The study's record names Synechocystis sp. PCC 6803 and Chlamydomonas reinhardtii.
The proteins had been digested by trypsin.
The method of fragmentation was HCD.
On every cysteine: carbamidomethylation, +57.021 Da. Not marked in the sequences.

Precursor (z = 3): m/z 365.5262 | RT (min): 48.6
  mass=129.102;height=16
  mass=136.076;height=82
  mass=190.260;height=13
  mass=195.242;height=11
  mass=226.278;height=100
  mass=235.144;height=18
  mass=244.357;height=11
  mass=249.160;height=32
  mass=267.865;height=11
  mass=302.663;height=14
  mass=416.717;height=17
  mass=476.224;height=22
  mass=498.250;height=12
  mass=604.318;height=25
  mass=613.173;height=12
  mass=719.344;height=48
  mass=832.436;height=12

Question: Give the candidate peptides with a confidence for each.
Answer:
  VYLDKWDR (99%)

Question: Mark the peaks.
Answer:
  476.22 y3
  604.32 y4
  302.66 y4^2+
  719.34 y5
  832.44 y6
  416.72 y6^2+
  498.25 y7^2+
  235.14 a2
  136.08 imm. Y

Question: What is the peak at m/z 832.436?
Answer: The identity of the m/z 832.436 peak is y6: the last 6 residues (LDKWDR), charge 1+.

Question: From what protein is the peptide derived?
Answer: Geranylgeranyl diphosphate reductase, chloroplastic (CHLRE_01g050950v5, A8HNE8, Chlamydomonas reinhardtii), residues 400 to 407.

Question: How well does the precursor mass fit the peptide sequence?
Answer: The theoretical value, m/z 365.5258, yields a relative error of +1.0 ppm.